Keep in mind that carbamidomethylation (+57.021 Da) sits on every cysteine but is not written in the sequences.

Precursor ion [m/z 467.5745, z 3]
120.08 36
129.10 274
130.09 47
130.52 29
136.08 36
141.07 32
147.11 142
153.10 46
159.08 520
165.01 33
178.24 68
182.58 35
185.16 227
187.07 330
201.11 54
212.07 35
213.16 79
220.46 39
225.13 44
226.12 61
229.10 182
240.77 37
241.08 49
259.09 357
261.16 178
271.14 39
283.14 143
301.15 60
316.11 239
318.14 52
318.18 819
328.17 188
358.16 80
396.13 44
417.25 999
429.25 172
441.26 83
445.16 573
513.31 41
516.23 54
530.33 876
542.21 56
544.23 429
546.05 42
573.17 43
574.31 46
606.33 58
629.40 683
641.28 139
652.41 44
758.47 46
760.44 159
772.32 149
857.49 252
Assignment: DAEEVPMVLVGNK
Posterior probability: 99%
Mods: none
Formula: C60H101N15O21S
Precursor error: -0.0 ppm
Intensity explained: 88%
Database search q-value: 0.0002
Neutral mass: 1399.702 Da
Labelled peaks: 129.10 y1-H2O, 130.09 y1-NH3, 147.11 y1, 159.08 a2, 185.16 int VL-CO, 187.07 b2, 201.11 int PM-CO, 213.16 int VL, 229.10 int PM, 241.08 int EE-H2O, 259.09 int EE, 261.16 y2, 271.14 int VGN, 301.15 y3-NH3, 316.11 b3, 318.18 y3, 328.17 int VPM, 358.16 int EEV, 417.25 y4, 429.25 y8(2+), 445.16 b4, 513.31 y5-NH3, 516.23 a5, 530.33 y5, 544.23 b5, 629.40 y6, 641.28 b6, 760.44 y7, 772.32 b7, 857.49 y8

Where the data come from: The study covers Spodoptera frugiperda and Trichoplusia ni. Sample conditions: strain: High Five; material: cells; extract: tryptic peptides, high pH reversed-phase prefractionated; method: MaxQuant Andromeda peak list, HCD FTMS. The digestion used trypsin. Processing: isotope clusters collapsed and converted to charge 1; other peaks left as measured.